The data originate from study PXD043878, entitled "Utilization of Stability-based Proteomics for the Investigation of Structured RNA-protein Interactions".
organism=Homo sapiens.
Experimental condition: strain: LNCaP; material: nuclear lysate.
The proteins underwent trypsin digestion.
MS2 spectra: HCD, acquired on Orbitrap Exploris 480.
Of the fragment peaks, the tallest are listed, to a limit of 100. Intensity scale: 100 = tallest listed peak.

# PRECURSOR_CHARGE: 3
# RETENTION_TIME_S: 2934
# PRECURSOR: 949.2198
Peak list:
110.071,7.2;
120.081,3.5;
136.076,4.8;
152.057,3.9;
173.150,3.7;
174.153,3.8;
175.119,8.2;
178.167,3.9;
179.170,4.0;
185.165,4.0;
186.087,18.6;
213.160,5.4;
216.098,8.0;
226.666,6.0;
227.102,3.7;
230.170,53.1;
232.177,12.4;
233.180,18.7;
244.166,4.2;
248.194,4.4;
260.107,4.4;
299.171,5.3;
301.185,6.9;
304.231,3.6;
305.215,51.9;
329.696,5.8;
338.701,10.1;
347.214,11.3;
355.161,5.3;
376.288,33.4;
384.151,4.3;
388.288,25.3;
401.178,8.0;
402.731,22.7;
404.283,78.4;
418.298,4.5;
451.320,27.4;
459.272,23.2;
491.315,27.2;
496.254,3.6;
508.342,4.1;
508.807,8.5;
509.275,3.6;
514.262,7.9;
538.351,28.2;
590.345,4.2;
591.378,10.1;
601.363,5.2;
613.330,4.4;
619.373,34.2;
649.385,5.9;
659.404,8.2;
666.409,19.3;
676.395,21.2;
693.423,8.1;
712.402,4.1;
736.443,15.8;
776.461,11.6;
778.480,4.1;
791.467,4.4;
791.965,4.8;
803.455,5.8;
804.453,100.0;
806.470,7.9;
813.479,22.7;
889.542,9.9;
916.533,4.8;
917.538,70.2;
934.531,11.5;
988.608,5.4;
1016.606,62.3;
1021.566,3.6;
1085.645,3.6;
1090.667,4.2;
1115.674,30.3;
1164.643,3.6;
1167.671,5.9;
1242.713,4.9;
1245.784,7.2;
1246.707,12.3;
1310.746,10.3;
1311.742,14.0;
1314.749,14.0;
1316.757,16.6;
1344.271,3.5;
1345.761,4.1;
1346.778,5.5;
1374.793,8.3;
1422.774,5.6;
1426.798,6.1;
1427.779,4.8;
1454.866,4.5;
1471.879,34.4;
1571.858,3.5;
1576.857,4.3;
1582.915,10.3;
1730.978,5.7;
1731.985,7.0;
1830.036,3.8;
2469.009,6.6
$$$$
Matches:
  [+304.2071]-VSQGQLVVMQPEK[+304.2071]FQSK[+304.2071] (99%)
PTMs: a TMTpro tag on the N-terminus, a TMTpro tag on K13 and a TMTpro tag on K17; Molecular formula: C109[13C]21H216N26[15N]6O35S; Theoretical neutral mass: 2844.6353 Da; Bonds covered: 15 of 16; Measured neutral mass: 2844.638 Da
Peak identities: y1 451.320; y2 538.351; y3 666.409; y4 813.479; y5 1245.784; y7 1471.879; y7++ 736.443; y9 1730.978; y10 1830.036; b1 404.283; b2 491.315; b3 619.373; b4 676.395; b5 804.453; b6 917.538; b7 1016.606; b8 1115.674; b9 1246.707; y3-NH3 649.385; y8-NH3 1582.915; y8-H2O++ 791.467; y8-NH3++ 791.965; b3-H2O 601.363; a1 376.288; a3 591.378; a5 776.461; a6 889.542; a7 988.608; int. LV-CO 185.165; int. QG 186.087; int. LV 213.160; int. SQ 216.098; int. PE 227.102; int. MQ 260.107; int. GQL 299.171; int. QPE 355.161; int. SQGQ 401.178; int. PEK[+304.2071] 659.404; int. PEK[+304.2071]F 806.470; int. PEK[+304.2071]FQ 934.531; int. PEK[+304.2071]FQS 1021.566; imm(F) 120.081; intact tag 305.215; y9 13C 1731.985